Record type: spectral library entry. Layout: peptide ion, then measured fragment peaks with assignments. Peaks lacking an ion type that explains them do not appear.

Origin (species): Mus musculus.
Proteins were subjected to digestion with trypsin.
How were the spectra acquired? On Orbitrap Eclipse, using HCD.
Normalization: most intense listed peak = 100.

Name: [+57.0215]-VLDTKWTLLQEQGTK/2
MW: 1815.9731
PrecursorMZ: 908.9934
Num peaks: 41
129.102 100 a(1)
130.086 5 y(1)-NH3
147.112 6 y(1)
215.139 3 int. TL
217.082 3 int. DT
230.150 12 y(2)-H2O
242.186 60 a(2)
248.159 5 y(2)
270.181 17 b(2)
305.182 12 y(3)
327.166 7 int. DTK-H2O
345.177 4 int. DTK
385.208 23 b(3)
415.229 4 y(4)-H2O
416.216 9 y(4)-NH3
433.240 12 y(4)
486.255 7 b(4)
544.271 5 y(5)-H2O
562.282 13 y(5)
666.367 3 y(11)++
672.335 4 y(6)-H2O
673.316 8 y(6)-NH3
690.342 15 y(6)
716.892 3 y(12)++
774.405 4 y(13)++
782.424 3 b(6)-H2O
800.432 6 b(6)
803.424 18 y(7)
830.947 3 y(14)++
899.985 4 precursor-H2O++
900.474 3 precursor-NH3++
901.474 3 b(7)
916.509 14 y(8)
999.546 3 y(9)-H2O
1000.532 3 y(9)-NH3
1017.556 30 y(9)
1185.624 6 y(10)-H2O
1203.635 38 y(10)
1331.724 8 y(11)
1432.775 8 y(12)
1547.802 12 y(13)
Confidence in the match: 90%